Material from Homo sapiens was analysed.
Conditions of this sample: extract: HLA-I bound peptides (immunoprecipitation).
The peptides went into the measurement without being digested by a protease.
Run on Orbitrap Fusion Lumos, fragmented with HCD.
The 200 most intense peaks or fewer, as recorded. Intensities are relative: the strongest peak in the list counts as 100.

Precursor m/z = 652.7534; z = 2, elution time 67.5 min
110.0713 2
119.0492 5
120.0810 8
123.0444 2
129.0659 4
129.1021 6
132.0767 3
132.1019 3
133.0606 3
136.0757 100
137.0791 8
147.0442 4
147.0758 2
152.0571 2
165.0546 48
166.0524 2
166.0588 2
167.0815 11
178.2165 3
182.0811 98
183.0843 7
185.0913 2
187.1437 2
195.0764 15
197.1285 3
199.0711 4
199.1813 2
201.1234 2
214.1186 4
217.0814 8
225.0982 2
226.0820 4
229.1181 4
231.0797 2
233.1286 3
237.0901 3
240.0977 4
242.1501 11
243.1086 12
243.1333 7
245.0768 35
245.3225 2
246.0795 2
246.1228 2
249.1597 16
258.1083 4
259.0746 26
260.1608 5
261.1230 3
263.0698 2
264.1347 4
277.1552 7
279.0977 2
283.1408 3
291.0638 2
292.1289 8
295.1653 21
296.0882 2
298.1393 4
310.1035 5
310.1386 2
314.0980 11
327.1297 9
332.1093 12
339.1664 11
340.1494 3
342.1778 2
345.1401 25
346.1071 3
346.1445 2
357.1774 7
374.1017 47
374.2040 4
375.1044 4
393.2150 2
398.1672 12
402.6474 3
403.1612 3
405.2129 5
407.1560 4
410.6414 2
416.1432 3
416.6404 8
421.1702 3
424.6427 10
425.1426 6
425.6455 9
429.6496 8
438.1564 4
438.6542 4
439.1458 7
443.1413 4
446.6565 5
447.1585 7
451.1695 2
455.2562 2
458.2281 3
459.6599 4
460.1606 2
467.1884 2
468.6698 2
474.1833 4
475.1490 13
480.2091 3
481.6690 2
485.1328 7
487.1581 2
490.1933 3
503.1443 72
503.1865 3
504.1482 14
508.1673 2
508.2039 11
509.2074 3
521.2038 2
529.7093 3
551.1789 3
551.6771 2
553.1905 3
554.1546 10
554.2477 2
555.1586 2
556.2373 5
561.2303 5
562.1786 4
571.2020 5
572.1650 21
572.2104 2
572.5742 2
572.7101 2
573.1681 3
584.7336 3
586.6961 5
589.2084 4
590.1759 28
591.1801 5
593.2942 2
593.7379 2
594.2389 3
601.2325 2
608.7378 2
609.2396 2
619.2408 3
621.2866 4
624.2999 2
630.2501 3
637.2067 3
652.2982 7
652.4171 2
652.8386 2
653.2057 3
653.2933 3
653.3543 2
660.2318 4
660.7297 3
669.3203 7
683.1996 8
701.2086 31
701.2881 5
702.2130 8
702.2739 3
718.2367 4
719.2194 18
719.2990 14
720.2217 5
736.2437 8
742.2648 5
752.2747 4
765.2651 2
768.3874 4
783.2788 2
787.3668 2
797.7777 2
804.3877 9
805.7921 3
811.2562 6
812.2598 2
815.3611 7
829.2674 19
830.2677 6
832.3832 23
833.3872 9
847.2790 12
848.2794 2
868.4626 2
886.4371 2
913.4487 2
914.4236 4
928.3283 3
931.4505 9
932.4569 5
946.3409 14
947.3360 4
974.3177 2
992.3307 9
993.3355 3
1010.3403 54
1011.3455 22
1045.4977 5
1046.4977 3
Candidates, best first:
#1 [Gln->pyro-Glu]-QM[Oxidation]DESEQYLY (confidence 0.99)
Modifications: cyclisation to pyroglutamate on the N-terminus and oxidation on M2
Chemical formula: C56H77N11O23S
Mass error: +0.6 ppm
Share of listed intensity explained: 58%
Species: Homo sapiens
Observed mass: 1303.492 Da
Order not fixed by the main ion series: Q1-M2
Interpreted peaks: 136.0757 = immonium Y, 182.0811 = y1, 503.1443 = b4, 1010.3403 = b8, 374.1017 = b3, 245.0768 = int(DE), 701.2086 = b6-H2O, 590.1759 = b5, 259.0746 = b2, 345.1401 = int(SEQ), 1011.3455 = b8 M+1, 295.1653 = y2, 572.1650 = b5-H2O, 829.2674 = b7-H2O, 719.2194 = b6, 195.0764 = b2-CH4SO, 504.1482 = b4 M+1, 946.3409 = b8-CH4SO, 475.1490 = a4, 332.1093 = int(DES), 847.2790 = b7, 508.2039 = int(SEQY), 314.0980 = int(DES-H2O), 992.3307 = b8-H2O, 327.1297 = int(SEQ-H2O), 292.1289 = int(QY), 217.0814 = int(ES), 137.0791 = immonium Y M+1, 702.2130 = b6-H2O M+1, 439.1458 = b4-CH4SO, 485.1328 = b4-H2O, 183.0843 = y1 M+1, 277.1552 = y2-H2O, 830.2677 = b7-H2O M+1, 405.2129 = int(QYL), 591.1801 = b5 M+1, 310.1035 = b3-CH4SO, 720.2217 = b6 M+1, 258.1083 = int(EQ), 947.3360 = b8-CH4SO M+1, 199.0711 = int(ES-H2O), 474.1833 = int(ESEQ), 264.1347 = int(QY-CO), 562.1786 = a5, 375.1044 = b3 M+1, 240.0977 = int(EQ-H2O), 421.1702 = int(EQY), 458.2281 = y3, 509.2074 = int(SEQY) M+1, 993.3355 = b8-H2O M+1, 403.1612 = int(EQY-H2O), 346.1071 = a3, 783.2788 = b7-CH4SO, 848.2794 = b7 M+1, 246.0795 = int(DE) M+1, 346.1445 = int(SEQ) M+1, 263.0698 = int(M[Oxidation]D), 231.0797 = a2